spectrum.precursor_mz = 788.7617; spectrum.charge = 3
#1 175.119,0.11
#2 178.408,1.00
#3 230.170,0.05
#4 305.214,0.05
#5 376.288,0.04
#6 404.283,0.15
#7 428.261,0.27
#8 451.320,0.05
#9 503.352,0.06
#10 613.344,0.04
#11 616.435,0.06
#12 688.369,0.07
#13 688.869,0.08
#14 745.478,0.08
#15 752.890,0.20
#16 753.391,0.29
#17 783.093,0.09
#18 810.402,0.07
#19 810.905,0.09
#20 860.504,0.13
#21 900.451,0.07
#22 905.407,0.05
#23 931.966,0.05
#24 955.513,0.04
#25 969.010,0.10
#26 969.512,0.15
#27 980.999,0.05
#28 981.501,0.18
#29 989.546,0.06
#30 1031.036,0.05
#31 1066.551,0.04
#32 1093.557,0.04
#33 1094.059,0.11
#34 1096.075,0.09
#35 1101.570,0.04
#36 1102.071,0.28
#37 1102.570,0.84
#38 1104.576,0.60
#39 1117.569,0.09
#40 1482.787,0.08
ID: no confident match

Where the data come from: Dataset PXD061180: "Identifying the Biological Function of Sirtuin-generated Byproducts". The sample under study is from Homo sapiens. Digested with trypsin. Spectra from Orbitrap Fusion Lumos, fragmentation method HCD.